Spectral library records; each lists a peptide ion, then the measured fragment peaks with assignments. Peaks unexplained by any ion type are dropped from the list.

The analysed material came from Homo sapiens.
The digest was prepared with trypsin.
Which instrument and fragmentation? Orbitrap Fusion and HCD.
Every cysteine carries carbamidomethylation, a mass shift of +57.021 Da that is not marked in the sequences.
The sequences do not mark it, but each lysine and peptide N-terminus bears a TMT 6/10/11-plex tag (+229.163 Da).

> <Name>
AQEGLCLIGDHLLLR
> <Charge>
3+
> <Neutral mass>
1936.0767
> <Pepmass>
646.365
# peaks
mz:133.042 ab:567 [immonium C(cam)];
mz:158.092 ab:59 [y1-NH3];
mz:175.118 ab:307 [y1];
mz:230.169 ab:1000 [tag ion];
mz:288.201 ab:73 [y2];
mz:301.206 ab:99 [b1];
mz:310.114 ab:118 [int GDH];
mz:326.218 ab:85 [y5^2];
mz:401.286 ab:93 [y3];
mz:412.242 ab:72 [y7^2];
mz:423.199 ab:115 [int IGDH];
mz:429.264 ab:195 [b2];
mz:514.372 ab:160 [y4];
mz:530.314 ab:54 [a3];
mz:558.306 ab:165 [b3];
mz:615.328 ab:756 [b4];
mz:651.429 ab:552 [y5];
mz:700.417 ab:224 [a5];
mz:728.412 ab:572 [b5];
mz:766.453 ab:77 [y6];
mz:823.475 ab:571 [y7];
mz:860.444 ab:166 [a6];
mz:888.442 ab:439 [b6];
mz:936.559 ab:299 [y8];
mz:1049.640 ab:128 [y9];
mz:1209.671 ab:82 [y10]
END
Posterior probability: 0.99